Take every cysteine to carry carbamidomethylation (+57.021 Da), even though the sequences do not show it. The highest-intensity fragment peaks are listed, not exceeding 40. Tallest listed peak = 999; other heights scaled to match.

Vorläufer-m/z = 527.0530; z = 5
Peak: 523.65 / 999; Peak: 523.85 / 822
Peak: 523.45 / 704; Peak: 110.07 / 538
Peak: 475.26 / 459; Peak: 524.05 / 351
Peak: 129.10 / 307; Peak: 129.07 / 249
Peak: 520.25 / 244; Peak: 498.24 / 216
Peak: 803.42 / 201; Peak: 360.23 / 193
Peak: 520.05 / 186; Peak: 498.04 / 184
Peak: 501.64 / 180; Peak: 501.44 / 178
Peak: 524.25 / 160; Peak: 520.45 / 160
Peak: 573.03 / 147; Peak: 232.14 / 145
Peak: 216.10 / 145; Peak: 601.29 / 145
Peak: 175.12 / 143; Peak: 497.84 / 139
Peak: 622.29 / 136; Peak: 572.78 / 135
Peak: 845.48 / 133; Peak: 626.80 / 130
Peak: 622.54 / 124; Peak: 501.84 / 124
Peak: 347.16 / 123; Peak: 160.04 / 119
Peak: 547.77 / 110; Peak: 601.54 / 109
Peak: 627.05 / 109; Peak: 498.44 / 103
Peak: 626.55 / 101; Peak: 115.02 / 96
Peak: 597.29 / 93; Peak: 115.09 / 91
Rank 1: GATNTSNGDTKENEMHVGSLLN[Deamidated]GRK
How sure: 60%
Observed mass: 2630.229 Da
Peaks accounted for: p-NH3^5 523.65, p-NH3^5 13C 523.85, p-H2O^5 523.45, immonium H 110.07, y_4 475.26, p-NH3^5 13C2 524.05, y_1-H2O 129.10, b_2 129.07, y_3 360.23, y_23^5 13C 501.64, y_23^5 501.44, p-NH3^5 13C3 524.25, y_8 845.48, y_23^5 13C2 501.84

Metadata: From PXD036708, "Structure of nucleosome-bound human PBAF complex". organism=Homo sapiens. Sample details: strain: Expi293F; material: purified recombinant PBAF complex bound to acetylated nucleosome; treatment: DSS cross-linking with ADP-BeF3. Proteolysis was carried out with trypsin. Precursors were fragmented using HCD; instrument: Q Exactive.